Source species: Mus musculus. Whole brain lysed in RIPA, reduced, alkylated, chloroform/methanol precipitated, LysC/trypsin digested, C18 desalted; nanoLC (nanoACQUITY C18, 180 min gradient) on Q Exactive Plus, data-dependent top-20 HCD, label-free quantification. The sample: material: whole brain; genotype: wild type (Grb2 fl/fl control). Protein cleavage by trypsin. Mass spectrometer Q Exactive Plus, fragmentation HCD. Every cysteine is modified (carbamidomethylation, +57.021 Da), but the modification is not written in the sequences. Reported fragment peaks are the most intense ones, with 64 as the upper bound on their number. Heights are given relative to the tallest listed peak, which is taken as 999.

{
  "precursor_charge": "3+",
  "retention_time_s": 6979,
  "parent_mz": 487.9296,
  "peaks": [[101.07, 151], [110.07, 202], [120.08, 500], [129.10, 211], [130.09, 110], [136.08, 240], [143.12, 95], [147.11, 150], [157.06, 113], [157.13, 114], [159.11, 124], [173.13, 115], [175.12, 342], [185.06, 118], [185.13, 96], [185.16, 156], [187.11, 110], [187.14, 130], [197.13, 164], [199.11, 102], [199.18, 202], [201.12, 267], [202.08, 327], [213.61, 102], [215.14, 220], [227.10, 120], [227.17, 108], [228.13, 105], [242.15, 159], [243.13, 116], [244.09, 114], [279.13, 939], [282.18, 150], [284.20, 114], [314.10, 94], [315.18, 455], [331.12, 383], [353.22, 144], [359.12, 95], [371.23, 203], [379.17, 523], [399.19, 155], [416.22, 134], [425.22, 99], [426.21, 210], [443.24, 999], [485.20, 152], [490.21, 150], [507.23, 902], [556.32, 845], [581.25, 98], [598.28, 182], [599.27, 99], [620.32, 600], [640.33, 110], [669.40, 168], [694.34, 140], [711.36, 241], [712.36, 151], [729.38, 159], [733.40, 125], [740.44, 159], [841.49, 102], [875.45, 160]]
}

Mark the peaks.
imm(Q) (101.07); y1 (175.12); b2-NH3 (185.06); b2 (202.08); b3-NH3 (314.10); y3-CH4SO (315.18); b3 (331.12); y3 (379.17); y4-CH4SO (443.24); y4-NH3 (490.21); y4 (507.23); y5-CH4SO (556.32); y5 (620.32); b6-H2O (640.33); y6-CH4SO (669.40); b7-H2O (711.36); b7-NH3 (712.36); b7 (729.38); y6 (733.40); y7-CH4SO (740.44); y8-CH4SO (841.49)

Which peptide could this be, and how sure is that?
  SNEILTAIIQGM[+15.9949]R: confident

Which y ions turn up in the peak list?
y1, y3, y4, y5 and y6.

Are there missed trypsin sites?
The peptide contains none.

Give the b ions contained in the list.
b2, b3 and b7.

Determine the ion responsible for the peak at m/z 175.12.
Assignment for m/z 175.12: y1, i.e. the last residue (R), charge 1+.